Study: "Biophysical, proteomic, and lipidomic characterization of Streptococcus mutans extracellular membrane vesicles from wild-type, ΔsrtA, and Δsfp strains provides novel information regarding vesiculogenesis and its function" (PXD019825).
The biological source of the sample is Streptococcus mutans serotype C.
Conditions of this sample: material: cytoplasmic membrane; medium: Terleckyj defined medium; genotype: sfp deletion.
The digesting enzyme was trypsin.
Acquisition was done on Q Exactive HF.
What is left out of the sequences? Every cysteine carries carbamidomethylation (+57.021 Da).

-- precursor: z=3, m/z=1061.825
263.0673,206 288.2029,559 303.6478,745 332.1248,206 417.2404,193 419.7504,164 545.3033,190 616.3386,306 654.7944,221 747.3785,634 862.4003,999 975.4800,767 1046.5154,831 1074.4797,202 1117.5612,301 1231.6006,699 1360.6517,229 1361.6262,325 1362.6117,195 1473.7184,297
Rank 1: M(ox)DTYSLYAIYAAMEAIENAALDMAQEIR [firm]
PTMs: oxidation on M1
Elemental formula: C138H215N33O47S3
Matched intensity: 84%
Bond coverage: 14 of 27
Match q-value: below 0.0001
Neutral mass: 3182.453 Da
Residues whose order the peaks leave open: M1-D2, T3-I9, Y10-A15, I27-R28
Peak assignments: 288.2029 is y2, 417.2404 is y3, 545.3033 is y4, 616.3386 is y5, 747.3785 is y6, 862.4003 is y7, 975.4800 is y8, 1046.5154 is y9, 1117.5612 is y10, 1231.6006 is y11, 1360.6517 is y12, 1473.7184 is y13, 263.0673 is b2, 1074.4797 is b9, 1361.6262 is b12-H2O, 332.1248 is AME internal